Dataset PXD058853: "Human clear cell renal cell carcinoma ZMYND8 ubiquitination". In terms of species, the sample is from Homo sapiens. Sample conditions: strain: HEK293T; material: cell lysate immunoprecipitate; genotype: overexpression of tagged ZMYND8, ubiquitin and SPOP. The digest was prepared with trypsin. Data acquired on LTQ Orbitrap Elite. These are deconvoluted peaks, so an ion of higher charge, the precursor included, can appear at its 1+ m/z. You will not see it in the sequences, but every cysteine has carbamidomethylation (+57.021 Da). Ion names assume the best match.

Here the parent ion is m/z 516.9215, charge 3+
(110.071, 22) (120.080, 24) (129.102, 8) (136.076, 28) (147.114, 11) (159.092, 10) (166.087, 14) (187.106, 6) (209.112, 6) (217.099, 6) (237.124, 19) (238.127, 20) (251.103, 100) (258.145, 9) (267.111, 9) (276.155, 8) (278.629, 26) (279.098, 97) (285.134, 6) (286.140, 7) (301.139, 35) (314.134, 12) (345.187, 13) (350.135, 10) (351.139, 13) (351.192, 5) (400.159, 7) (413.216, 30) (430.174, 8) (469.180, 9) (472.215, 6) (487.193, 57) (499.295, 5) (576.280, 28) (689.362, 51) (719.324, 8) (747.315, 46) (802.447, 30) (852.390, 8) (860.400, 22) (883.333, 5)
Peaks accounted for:
110.071 Imm-H
120.080 Imm-F
129.102 y1-H2O
136.076 Imm-Y
147.114 y1
258.145 y2-H2O
267.111 internal HE
276.155 y2
285.134 b2
345.187 y5++
350.135 internal FDS
400.159 b3
413.216 y3
430.174 internal YHE
469.180 b4-H2O
487.193 b4
576.280 y4
689.362 y5
747.315 b6
802.447 y6
860.400 b7
Putative peptide: HFDSPYLLYHEK - high, 99%
Elemental formula: C74H101N17O20
Monoisotopic mass: 1547.7409 Da
Error: +1.2 ppm
Matched intensity: 52%
Bonds covered: 9 of 11
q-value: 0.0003
Species: Homo sapiens
Order not fixed by the main ion series: H1-F2, P5-Y6